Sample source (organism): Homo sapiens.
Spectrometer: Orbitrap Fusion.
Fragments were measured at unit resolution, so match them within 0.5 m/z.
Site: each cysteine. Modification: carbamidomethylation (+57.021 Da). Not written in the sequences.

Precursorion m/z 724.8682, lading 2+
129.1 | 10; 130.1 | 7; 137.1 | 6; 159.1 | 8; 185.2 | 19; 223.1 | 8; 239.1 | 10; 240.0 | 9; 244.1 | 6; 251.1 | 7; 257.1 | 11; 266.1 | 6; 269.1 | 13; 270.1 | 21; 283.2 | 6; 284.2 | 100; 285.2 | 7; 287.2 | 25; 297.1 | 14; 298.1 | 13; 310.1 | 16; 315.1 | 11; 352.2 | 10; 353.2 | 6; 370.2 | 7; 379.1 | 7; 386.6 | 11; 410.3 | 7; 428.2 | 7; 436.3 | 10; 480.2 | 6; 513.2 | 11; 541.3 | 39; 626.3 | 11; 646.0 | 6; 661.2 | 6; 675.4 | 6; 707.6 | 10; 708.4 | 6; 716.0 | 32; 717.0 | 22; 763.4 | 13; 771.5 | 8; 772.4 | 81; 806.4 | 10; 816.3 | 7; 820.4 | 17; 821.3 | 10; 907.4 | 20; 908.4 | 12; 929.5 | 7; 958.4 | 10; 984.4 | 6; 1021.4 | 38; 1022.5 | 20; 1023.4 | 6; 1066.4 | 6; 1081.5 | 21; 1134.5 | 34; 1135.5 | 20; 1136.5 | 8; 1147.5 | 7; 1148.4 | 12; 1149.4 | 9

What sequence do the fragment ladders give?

From precursor m/z 724.8682 and charge 2+, the neutral mass comes to 1447.722 Da.

For the y series, read from the C-terminus and start from water plus a proton (19.018):
y ion 185.2: +166.2 = a gap, not read here
y ion 284.2: +99.0 = V
y ion 513.2: +229.0 = a gap consistent with D + N, or K/Q + T
y ion 626.3: +113.1 = L/I
y ion 763.4: +137.1 = H
y ion 820.4: +57.0 = G
y ion 907.4: +87.0 = S
y ion 1021.4: +114.0 = N
y ion 1134.5: +113.1 = L/I
Subtracting the last y ion from MH+: 314.2 = a gap consistent with K/Q + W

b series, N-terminal end first, starting from the mass of a proton (1.007):
b2 315.1: +314.1 = a gap consistent with K/Q + W
b3 428.2: +113.1 = L/I

Partial sequence: <gap 314.1>LNSGHL<gap 229.0>V<gap 166.2>. L = Leu or Ile.

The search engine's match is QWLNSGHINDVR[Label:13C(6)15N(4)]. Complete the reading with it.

314.1 Da is QW, whose residues add up to 314.138.
229.0 Da is ND, whose residues add up to 229.070.
166.2 Da is R[Label:13C(6)15N(4)], whose residues add up to 166.109.
Whole peptide: calculated 1447.720 Da, measured 1447.722.

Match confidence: confident, 99%
Peaks accounted for:
mz,ion
185.2,y1
284.2,y2
513.2,y4
626.3,y5
763.4,y6
820.4,y7
907.4,y8
1021.4,y9
1134.5,y10
315.1,b2
428.2,b3
266.1,y2-H2O
297.1,b2-H2O
410.3,b3-H2O
806.4,b7-NH3
1147.5,b10-H2O
1148.4,b10-NH3
287.2,a2
716.0,p-H2O++
159.1,Imm-W
821.3,y7 iso1
908.4,y8 iso1
1022.5,y9 iso1
1135.5,y10 iso1
1149.4,b10-NH3 iso1